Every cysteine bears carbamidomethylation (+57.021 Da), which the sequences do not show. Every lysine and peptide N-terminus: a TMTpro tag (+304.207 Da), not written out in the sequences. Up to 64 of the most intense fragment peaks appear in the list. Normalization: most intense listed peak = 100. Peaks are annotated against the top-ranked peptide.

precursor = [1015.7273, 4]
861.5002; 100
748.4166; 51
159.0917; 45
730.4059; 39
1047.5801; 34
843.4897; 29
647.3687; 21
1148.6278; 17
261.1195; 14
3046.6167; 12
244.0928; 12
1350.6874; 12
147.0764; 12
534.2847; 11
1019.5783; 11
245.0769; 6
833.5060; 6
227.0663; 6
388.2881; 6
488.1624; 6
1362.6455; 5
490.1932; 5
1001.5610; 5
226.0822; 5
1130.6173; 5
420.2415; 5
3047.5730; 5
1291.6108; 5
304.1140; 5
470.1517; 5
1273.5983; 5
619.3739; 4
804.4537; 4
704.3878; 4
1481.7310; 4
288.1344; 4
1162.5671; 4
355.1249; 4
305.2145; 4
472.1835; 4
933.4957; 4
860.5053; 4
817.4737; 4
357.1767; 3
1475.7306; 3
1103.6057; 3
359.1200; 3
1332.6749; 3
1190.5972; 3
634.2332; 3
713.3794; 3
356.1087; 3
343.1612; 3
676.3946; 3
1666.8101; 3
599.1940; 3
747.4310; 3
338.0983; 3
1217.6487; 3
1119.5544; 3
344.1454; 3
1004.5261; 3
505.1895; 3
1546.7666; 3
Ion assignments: 147.0764 y_1; 261.1195 y_2; 505.1895 y_4; 634.2332 y_5; 420.2415 b_1; 534.2847 b_2; 647.3687 b_3; 748.4166 b_4; 861.5002 b_5; 1047.5801 b_6; 1148.6278 b_7; 1350.6874 b_9; 1481.7310 b_10; 1666.8101 b_12; 244.0928 y_2-NH3; 488.1624 y_4-NH3; 730.4059 b_4-H2O; 843.4897 b_5-H2O; 1130.6173 b_7-H2O; 1217.6487 b_8-H2O; 1332.6749 b_9-H2O; 619.3739 a_3; 833.5060 a_5; 1019.5783 a_6; 227.0663 int(ED-H2O); 245.0769 int(ED); 288.1344 int(WT); 304.1140 int(TSD); 343.1612 int(QDV); 344.1454 int(DVE); 357.1767 int(LQD); 359.1200 int(DEN); 490.1932 int(WTSD); 676.3946 int(NKE); 747.4310 int(NKEA); 804.4537 int(EQNK); 159.0917 imm W; 305.2145 tag ion
Top hit: DNLTLWTSDMQGDGEEQNKEALQDVEDENQ
Estimated probability: 90%
Modifications: only the fixed ones; Chemical formula: C156[13C]14H265N41[15N]4O67S; Theoretical neutral mass: 4058.8784 Da; Mass error: +0.4 ppm; Bond coverage: 14 of 29; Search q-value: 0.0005; Neutral mass: 4058.880 Da

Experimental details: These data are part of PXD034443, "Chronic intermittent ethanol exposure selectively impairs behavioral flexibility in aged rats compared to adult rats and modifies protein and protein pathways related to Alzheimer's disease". Derived from Rattus norvegicus. Conditions of this sample: material: hippocampus; time: aged (70 weeks old at start); tmt mix: ethanol gavage and water gavage rats; fraction: 13. For digestion, trypsin was used. Instrument: Q Exactive HF.